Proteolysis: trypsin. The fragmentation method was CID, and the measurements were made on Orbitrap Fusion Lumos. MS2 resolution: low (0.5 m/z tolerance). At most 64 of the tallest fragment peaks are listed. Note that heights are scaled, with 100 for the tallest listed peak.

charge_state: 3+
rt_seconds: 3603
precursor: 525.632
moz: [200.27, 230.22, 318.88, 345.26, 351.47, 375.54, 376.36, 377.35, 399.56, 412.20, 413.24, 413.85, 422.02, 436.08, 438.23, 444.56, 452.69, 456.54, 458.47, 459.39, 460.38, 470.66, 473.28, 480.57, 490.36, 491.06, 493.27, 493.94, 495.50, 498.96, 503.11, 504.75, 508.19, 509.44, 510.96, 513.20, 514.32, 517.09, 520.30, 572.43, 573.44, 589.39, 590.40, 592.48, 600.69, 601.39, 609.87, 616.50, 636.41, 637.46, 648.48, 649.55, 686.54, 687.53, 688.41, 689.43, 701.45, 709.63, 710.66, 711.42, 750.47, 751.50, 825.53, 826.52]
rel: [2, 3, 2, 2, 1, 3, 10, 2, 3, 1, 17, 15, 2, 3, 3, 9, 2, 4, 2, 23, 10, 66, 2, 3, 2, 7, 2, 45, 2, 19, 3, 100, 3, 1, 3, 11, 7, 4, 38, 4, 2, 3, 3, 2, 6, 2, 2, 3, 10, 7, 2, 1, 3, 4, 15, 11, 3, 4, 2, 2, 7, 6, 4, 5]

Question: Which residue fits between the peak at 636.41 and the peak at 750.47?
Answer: The gap comes to 114.06. The residue that fits is asparagine (N), residue mass 114.04.

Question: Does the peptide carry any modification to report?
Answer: Modified: yes (a TMT 6/10/11-plex tag on the N-terminus, oxidation on M8 and a TMT 6/10/11-plex tag on K9).

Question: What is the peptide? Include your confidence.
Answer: [+229.1629]-DLMVHNIM[+15.9949]K[+229.1629]
Est. probability: 0.95
Lower-ranked matches: none

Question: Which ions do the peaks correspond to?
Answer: 376.36 is y1, 636.41 is y3, 750.47 is y4, 444.56 is y5^2+, 493.94 is y6^2+, 345.26 is b1, 589.39 is b3, 688.41 is b4, 825.53 is b5, 413.24 is b5^2+, 470.66 is b6^2+, 377.35 is y1 isotope

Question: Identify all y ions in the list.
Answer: y1, y3, y4, y5 and y6.

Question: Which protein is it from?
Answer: Nucleolar protein 9 (NOP9, Q86U38), residues 83 to 91.

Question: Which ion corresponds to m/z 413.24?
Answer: m/z 413.24 represents b5^2+, namely the first 5 residues (DLMVH), charge 2+.

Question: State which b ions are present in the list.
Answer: b1, b3, b4, b5 and b6.